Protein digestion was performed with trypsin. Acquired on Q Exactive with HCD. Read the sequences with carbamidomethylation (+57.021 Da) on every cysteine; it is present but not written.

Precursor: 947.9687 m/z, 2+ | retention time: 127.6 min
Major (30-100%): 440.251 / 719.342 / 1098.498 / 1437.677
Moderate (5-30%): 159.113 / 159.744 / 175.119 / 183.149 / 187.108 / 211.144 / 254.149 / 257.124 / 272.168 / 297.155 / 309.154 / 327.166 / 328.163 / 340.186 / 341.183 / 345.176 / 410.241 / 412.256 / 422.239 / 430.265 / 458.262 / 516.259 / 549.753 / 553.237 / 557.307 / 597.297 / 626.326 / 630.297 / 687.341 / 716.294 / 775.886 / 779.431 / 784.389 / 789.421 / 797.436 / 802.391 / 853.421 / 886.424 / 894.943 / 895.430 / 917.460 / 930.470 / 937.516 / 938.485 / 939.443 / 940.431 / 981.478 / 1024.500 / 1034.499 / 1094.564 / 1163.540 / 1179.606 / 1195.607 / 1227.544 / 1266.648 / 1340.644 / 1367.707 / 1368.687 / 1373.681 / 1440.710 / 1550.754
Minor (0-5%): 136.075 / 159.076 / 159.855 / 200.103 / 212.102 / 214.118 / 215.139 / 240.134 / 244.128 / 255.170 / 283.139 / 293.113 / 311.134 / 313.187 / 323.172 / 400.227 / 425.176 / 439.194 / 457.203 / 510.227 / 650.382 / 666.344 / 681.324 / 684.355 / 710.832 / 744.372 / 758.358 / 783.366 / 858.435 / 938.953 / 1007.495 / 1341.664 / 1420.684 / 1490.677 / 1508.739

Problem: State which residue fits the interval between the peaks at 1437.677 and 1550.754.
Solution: The peaks are 113.077 apart, matching leucine or isoleucine (L/I) with residue mass 113.084.

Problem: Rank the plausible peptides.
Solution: SVGTLPLEPDQQNPM(ox)PR [firm, 99%]

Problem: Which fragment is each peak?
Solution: int(GT) at 159.08 | a2 at 159.11 | y1 at 175.12 | int(LP-CO) at 183.15 | b2 at 187.11 | int(LP) at 211.14 | int(NP) at 212.10 | int(TL) at 215.14 | b3 at 244.13 | int(QQ) at 257.12 | y2 at 272.17 | b4-H2O at 327.17 | int(PLE) at 340.19 | b4 at 345.18 | a5 at 430.27 | b5-H2O at 440.25 | b5 at 458.26 | y4 at 516.26 | y9²⁺ at 549.75 | y5 at 630.30 | b7-H2O at 650.38 | y12-CH4SO²⁺ at 687.34 | y12-NH3²⁺ at 710.83 | y12²⁺ at 719.34 | y6 at 758.36 | y13²⁺ at 775.89 | b8-H2O at 779.43 | b8 at 797.44 | y7 at 886.42 | precursor-H2O²⁺ at 938.95 | precursor-NH3²⁺ at 939.44 | y9-CH4SO at 1034.50 | y9 at 1098.50 | y10-CH4SO at 1163.54 | y10 at 1227.54 | y12-CH4SO at 1373.68 | y12 at 1437.68 | y13 at 1550.75

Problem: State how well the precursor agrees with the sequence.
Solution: Calculation gives m/z 947.9700, hence an error of -1.4 ppm.

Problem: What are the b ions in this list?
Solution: b2, b3, b4, b5 and b8.

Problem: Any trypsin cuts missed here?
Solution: None present.